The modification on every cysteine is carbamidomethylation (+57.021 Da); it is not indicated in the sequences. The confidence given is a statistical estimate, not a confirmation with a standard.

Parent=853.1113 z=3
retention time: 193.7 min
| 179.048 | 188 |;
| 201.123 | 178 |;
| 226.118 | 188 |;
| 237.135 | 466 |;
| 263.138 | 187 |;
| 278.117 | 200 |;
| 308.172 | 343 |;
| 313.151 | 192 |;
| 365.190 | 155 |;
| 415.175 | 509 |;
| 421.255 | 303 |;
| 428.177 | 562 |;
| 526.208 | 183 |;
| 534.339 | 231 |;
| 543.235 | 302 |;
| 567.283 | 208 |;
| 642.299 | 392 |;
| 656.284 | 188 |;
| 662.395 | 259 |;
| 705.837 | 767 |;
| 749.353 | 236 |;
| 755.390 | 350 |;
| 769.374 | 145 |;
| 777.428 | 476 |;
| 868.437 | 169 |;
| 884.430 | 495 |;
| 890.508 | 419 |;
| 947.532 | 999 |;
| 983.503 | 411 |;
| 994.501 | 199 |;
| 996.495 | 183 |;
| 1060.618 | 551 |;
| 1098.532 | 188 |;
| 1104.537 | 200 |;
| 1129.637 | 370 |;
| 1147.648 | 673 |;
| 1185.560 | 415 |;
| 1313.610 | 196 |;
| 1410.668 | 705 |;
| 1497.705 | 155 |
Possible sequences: {"VHAILQDLGLSPGASDVELVQHVC": "99%"}
PTMs: only the fixed ones; Molecular formula: C111H181N31O36S; Calculated monoisotopic mass: 2556.3006 Da; Matched intensity: 89%; Backbone bonds with an ion: 21 of 23; Source protein: Hexokinase-3 (HK3, P52790); Organism: Homo sapiens; Observed mass: 2556.312 Da; Residues whose order the peaks leave open: V1-H2, G13-A14
Peaks accounted for:
* 947.53 = b9
* 705.84 = y13 2+
* 1410.67 = y13
* 1147.65 = b11
* 428.18 = int. PGASD
* 1060.62 = b10
* 415.18 = y3
* 884.43 = y7
* 777.43 = b7
* 237.14 = b2
* 890.51 = b8
* 1185.56 = y10
* 983.50 = y8
* 642.30 = y5
* 1129.64 = b11-H2O
* 755.39 = y6
* 308.17 = b3
* 421.26 = b4
* 543.24 = y4
* 662.40 = b6
* 749.35 = y14 2+
* 534.34 = b5
* 278.12 = y2
* 1313.61 = y12
* 313.15 = int. SPGA
* 179.05 = y1
* 226.12 = int. PGA
* 1098.53 = y9
* 526.21 = y4-NH3
* 201.12 = int. LS
* 1497.71 = y14
* 365.19 = int. VQH

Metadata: The sample analysed here came from Homo sapiens. Frag. method: HCD.